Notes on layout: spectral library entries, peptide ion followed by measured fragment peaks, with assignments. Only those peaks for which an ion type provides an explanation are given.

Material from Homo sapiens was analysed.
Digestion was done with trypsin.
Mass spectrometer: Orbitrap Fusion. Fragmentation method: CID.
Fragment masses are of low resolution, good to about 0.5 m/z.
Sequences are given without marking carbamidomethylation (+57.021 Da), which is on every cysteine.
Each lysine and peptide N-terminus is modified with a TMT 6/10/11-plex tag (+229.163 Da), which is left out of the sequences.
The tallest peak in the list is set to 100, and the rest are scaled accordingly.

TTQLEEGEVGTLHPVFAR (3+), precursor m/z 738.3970
548.9 24 y10 2+
589.4 95 y5
590.5 32 y5 isotope
608.7 20 b9 2+
642.2 20 y12 2+
645.3 13 a4
673.4 31 b4
674.4 17 b4 isotope
697.2 16 y13-H2O 2+
706.3 41 y13 2+
708.4 16 y6-H2O
726.3 100 y6
727.4 34 y6 isotope
802.3 31 b5
812.9 74 b13 2+
839.2 13 y7
931.3 30 b6
932.2 14 b6 isotope
984.4 16 b16 2+
997.3 40 y9
998.3 17 y9 isotope
1020.1 22 b17 2+
1216.3 14 b9
Confidence: 0.99